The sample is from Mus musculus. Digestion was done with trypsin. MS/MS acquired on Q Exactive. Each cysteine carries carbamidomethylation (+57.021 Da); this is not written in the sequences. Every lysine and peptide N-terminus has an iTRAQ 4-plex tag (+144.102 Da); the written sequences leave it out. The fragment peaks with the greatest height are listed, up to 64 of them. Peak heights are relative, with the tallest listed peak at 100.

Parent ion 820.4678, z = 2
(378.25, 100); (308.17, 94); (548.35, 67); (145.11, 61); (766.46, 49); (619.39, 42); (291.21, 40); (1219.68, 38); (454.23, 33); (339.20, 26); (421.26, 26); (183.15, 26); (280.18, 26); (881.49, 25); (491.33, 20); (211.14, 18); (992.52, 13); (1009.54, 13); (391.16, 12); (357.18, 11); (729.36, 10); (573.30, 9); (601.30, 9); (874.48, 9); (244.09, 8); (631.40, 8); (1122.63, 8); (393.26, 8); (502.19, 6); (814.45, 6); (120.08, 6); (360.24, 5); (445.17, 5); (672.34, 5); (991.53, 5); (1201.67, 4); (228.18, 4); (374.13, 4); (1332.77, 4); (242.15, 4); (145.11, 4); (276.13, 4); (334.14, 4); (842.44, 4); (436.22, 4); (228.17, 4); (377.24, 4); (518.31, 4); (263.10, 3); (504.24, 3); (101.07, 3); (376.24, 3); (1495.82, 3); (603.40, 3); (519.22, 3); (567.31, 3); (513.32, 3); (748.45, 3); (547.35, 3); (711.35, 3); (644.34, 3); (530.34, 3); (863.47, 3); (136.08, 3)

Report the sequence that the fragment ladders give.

The precursor at m/z 820.4678, charge 2+, has a neutral mass of 1638.921 Da.

Series: y; read from: C-terminus; start: water plus a proton (19.018):
y1 291.21: +272.19 = K(+144.10)
y2 378.25: +87.04 = S
y3 491.33: +113.08 = L/I
y4 548.35: +57.02 = G
y5 619.39: +71.04 = A
y6 766.46: +147.07 = F
y7 881.49: +115.03 = D
y8 1009.54: +128.05 = Q
y9 1122.63: +113.09 = L/I
y10 1219.68: +97.05 = P
y11 1332.77: +113.09 = L/I
Remainder from the last y ion to MH+: 307.16 = Y with the terminal +144.10

Here is the b series, read from the N-terminus and starting from a proton (1.007):
b1 308.17: +307.16 = Y with the terminal +144.10
b2 421.26: +113.09 = L/I
b3 518.31: +97.05 = P
b4 631.40: +113.09 = L/I
b6 874.48: +243.08 = possibly D + Q, or E + N

Peptide matched to the spectrum: YLPLQDFAGISK, computed mass 1638.922 Da. Telling L from I takes more than these masses.

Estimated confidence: 99%
Labelled peaks: 291.21 = y1; 378.25 = y2; 491.33 = y3; 548.35 = y4; 619.39 = y5; 766.46 = y6; 881.49 = y7; 1009.54 = y8; 1122.63 = y9; 1219.68 = y10; 1332.77 = y11; 308.17 = b1; 421.26 = b2; 518.31 = b3; 631.40 = b4; 874.48 = b6; 360.24 = y2-H2O; 530.34 = y4-H2O; 748.45 = y6-H2O; 863.47 = y7-H2O; 991.53 = y8-H2O; 992.52 = y8-NH3; 1201.67 = y10-H2O; 280.18 = a1; 393.26 = a2; 603.40 = a4; 183.15 = internal-LP-CO; 211.14 = internal-LP; 242.15 = internal-LQ; 244.09 = internal-QD; 263.10 = internal-DF; 276.13 = internal-FAG; 334.14 = internal-DFA; 339.20 = internal-PLQ; 357.18 = internal-LQD; 391.16 = internal-QDF; 454.23 = internal-PLQD; 504.24 = internal-LQDF; 601.30 = internal-PLQDF; 672.34 = internal-PLQDFA; 101.07 = Imm-Q; 120.08 = Imm-F; 136.08 = Imm-Y; 145.11 = cleaved tag